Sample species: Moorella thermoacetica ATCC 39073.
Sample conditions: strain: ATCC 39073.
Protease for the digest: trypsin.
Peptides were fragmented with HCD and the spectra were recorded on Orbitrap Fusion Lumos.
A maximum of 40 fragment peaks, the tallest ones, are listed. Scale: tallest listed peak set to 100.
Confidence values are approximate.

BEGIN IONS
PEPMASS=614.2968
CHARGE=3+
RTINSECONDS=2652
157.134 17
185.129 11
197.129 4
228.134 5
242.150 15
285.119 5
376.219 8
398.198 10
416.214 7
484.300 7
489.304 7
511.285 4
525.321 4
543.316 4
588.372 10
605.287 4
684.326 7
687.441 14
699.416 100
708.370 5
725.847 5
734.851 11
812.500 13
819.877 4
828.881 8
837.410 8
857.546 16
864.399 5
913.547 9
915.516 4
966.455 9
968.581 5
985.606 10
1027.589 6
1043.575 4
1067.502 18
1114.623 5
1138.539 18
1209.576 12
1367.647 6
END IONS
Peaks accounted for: 1067.502: y8, 1138.539: y9, 157.134: a2, 242.150: b3, 1209.576: y10, 734.851: y13²⁺, 185.129: b2, 966.455: y7, 828.881: y15²⁺, 837.410: y6, 684.326: y12²⁺, 1367.647: y12, 864.399: y16²⁺, 708.370: y5, 725.847: y13-H2O²⁺, 819.877: y15-H2O²⁺, 605.287: y10²⁺
Leading candidate: LAGMTGTAATEEEEFRK
Confidence: firm, 99%
Chemical formula: C77H125N21O29S; Monoisotopic mass: 1839.8673 Da; Error: +0.7 ppm; Explained intensity: 39%; Observed mass: 1839.869 Da; Residues whose order the peaks leave open: G6-T7, E13-K17